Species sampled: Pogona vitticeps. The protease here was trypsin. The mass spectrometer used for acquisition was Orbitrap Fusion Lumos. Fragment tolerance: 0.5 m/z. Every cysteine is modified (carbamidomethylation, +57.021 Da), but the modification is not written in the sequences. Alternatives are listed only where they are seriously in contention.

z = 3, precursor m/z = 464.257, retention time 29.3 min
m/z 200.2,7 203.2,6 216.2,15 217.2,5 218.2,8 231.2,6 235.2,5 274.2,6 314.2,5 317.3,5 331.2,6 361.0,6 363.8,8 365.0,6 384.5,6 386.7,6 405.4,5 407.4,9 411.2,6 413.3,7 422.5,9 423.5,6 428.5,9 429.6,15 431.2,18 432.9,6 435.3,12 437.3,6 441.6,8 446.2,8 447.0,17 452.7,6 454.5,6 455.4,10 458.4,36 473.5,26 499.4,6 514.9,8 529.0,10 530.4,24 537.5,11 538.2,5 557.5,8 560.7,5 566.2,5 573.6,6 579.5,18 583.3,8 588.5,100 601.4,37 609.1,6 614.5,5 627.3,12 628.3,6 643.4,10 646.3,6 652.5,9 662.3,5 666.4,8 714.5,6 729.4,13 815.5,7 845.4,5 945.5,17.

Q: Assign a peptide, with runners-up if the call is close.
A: SKTESEKAAQLAK [0.99]

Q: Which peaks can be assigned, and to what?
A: y2 +AK = 218.2 | y3 +L = 331.2 | y5 +AQ = 530.4 | y6 +A = 601.4 | y7 +K = 729.4 | y9 +SE = 945.5 | y9^2+ = 473.5 | y11^2+ +TE = 588.5 | y12^2+ +K = 652.5 | y12^3+ = 435.3 | b2 +SK = 216.2 | b3 +T = 317.3 | b4 +E = 446.2 | b6 +SE = 662.3 | b8^2+ +KA = 431.2 | y3-NH3 = 314.2 | y10-H2O^2+ = 529.0 | y11-H2O^2+ = 579.5 | y12-H2O^2+ = 643.4 | b8-H2O^2+ = 422.5 | precursor-H2O^3+ = 458.4

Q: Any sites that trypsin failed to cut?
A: 2 in total, after K2 and K7.